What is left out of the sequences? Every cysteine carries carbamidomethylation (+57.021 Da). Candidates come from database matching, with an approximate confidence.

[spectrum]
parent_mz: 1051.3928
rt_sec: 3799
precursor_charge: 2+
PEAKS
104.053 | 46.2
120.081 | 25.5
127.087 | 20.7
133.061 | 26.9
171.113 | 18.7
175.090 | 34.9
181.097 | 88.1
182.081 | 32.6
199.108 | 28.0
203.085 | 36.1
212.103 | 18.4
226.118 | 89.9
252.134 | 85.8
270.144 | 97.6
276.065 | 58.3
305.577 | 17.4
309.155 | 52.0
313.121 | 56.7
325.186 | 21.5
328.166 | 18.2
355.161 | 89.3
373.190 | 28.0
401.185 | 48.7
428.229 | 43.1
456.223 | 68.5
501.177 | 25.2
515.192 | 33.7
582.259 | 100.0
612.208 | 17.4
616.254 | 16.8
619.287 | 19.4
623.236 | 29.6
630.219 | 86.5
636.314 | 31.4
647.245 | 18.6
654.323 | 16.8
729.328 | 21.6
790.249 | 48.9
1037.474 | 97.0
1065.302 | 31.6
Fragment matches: 182.08: y1, 313.12: y2, 582.26: y5, 729.33: y6, 1037.47: y9, 276.07: b2, 501.18: b4, 630.22: b5, 790.25: b6, 1065.30: b8, 612.21: b5-H2O, 252.13: int(PTA-H2O), 270.14: int(PTA), 309.16: int(PPN), 355.16: int(PQE), 401.19: int(PTAM), 456.22: int(PPNF), 515.19: int(CPQE), 654.32: int(PPNFPT), 104.05: immonium M, 120.08: immonium F
Best match: DCPQECDCPPNFPTAMY - near certain, 99%
Monoisotopic mass: 2100.7686 Da
Mass error: +1.2 ppm
Share of listed intensity explained: 65%
Bond coverage: 9 of 16
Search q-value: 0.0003
Protein match: Fibromodulin (Fmod, P50608)
Location: 75-91
Observed mass: 2100.771 Da
Termini: one end was not made by the enzyme
Order not shown by the fragments: D1-C2, P3-Q4, D7-C8, P9-N11, P13-A15

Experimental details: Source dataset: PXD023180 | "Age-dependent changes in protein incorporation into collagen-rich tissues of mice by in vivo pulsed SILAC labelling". Biological source: Mus musculus. Sample conditions: treatment: pulsed SILAC heavy lysine diet. Proteolysis was carried out with trypsin. Ion dissociation was performed by HCD.